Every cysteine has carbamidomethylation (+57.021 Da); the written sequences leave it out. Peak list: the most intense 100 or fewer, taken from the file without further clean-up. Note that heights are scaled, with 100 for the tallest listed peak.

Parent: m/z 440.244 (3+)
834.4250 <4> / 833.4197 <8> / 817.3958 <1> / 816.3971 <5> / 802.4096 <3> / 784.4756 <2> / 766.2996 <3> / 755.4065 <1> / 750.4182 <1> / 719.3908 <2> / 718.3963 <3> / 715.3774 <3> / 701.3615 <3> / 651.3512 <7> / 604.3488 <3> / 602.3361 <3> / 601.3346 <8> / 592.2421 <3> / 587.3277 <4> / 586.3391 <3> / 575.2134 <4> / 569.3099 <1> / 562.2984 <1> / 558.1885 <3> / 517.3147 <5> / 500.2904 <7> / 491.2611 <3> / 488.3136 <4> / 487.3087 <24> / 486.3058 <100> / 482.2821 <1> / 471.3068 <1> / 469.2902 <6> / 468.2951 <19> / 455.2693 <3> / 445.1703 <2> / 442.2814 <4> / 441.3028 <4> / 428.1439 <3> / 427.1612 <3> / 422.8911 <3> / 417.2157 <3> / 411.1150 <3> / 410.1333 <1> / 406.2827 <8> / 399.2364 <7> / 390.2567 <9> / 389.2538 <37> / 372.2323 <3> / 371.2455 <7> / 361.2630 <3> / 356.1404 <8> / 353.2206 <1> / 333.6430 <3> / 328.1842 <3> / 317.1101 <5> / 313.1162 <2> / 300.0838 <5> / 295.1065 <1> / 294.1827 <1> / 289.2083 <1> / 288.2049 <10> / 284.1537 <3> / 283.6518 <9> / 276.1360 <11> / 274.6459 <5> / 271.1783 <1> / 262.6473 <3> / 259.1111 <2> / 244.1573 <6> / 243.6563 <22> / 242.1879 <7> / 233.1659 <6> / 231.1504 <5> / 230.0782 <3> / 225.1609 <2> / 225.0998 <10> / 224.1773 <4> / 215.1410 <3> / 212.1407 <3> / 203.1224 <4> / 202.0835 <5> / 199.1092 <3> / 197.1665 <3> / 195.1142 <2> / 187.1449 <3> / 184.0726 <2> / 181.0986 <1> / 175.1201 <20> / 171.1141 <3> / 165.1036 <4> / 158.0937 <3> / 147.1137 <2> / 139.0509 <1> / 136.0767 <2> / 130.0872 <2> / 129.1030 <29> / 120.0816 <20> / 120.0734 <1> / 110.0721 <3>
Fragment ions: {"175.1201": "y1 +R", "288.2049": "y2 +L", "486.3058": "y4 +PT", "243.6563": "y4 2+", "601.3346": "y5 +D", "715.3774": "y6 +N", "802.4096": "y7 +S", "242.1879": "b2 +KL", "389.2538": "b3 +F", "517.3147": "b4 +Q", "604.3488": "b5 +S", "718.3963": "b6 +N", "833.4197": "b7 +D", "417.2157": "b7 2+", "158.0937": "y1-NH3", "271.1783": "y2-NH3", "468.2951": "y4-H2O", "224.1773": "b2-H2O", "225.1609": "b2-NH3", "371.2455": "b3-H2O", "372.2323": "b3-NH3", "500.2904": "b4-NH3", "586.3391": "b5-H2O", "587.3277": "b5-NH3", "701.3615": "b6-NH3", "816.3971": "b7-NH3", "361.2630": "a3", "171.1141": "internal PT-CO", "181.0986": "internal PT-H2O", "184.0726": "internal SN-H2O", "187.1449": "internal TL-CO", "199.1092": "internal PT", "202.0835": "internal SN", "215.1410": "internal TL", "230.0782": "internal ND", "276.1360": "internal FQ", "317.1101": "internal SND", "445.1703": "internal QSND", "120.0816": "imm(F)", "244.1573": "y4 2+ M+1", "289.2083": "y2 M+1", "390.2567": "b3 M+1", "487.3087": "y4 M+1", "488.3136": "y4 M+2", "602.3361": "y5 M+1", "817.3958": "b7-NH3 M+1", "834.4250": "b7 M+1"}
Call: KLFQSNDPTLR
Conf.: 99%
Chemical formula: C58H95N17O18; Calculated monoisotopic mass: 1317.7041 Da; Matched intensity: 67%; Residues the ladder does not order: K1-L2, P8-T9

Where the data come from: The sample derives from Homo sapiens. Fragmentation was done with HCD.